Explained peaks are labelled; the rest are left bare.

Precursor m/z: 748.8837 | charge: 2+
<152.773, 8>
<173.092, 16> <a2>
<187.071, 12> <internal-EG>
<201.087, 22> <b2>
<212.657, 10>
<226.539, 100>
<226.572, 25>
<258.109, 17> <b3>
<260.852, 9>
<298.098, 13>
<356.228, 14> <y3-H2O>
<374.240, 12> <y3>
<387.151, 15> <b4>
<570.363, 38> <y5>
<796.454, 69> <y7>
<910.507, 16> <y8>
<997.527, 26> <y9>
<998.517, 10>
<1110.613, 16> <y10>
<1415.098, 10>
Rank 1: AEGELSNPEPVQVK (99%)
Error: +0.7 ppm
Bonds covered: 8 of 13
Measured neutral mass: 1495.753 Da

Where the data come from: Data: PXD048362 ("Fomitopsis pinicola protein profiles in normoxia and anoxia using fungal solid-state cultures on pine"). The sample material stems from Fomitopsis pinicola. Digest: trypsin. Data acquired on Orbitrap Exploris 480.